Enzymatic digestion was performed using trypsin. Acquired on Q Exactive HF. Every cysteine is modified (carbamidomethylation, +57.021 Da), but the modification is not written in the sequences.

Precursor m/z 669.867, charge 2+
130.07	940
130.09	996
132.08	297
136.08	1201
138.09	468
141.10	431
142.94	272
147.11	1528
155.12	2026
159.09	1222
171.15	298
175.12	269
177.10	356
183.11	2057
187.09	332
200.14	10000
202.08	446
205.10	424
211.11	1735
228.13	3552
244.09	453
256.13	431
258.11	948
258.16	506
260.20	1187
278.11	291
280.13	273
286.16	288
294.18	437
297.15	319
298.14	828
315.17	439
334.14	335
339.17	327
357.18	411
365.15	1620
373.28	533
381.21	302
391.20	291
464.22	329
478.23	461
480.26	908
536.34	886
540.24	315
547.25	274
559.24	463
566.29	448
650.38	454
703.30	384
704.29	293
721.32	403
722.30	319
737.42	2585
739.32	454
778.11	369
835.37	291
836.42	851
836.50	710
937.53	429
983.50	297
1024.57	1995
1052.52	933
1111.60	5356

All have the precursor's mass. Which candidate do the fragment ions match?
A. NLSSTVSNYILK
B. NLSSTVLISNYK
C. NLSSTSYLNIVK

Choice A (NLSSTVSNYILK). The number of matched b and y ions is 10 for A, 8 for B and 7 for C.

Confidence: high
Fragment annotation: 130.09 (y1-NH3), 136.08 (imm(Y)), 147.11 (y1), 200.14 (a2), 202.08 (SN internal), 211.11 (b2-NH3), 228.13 (b2), 260.20 (y2), 278.11 (NY internal), 297.15 (b3-H2O), 298.14 (b3-NH3), 315.17 (b3), 365.15 (SNY internal), 373.28 (y3), 391.20 (NYI internal), 464.22 (VSNY internal), 478.23 (SNYI internal), 536.34 (y4), 737.42 (y6), 937.53 (y8), 1024.57 (y9), 1111.60 (y10)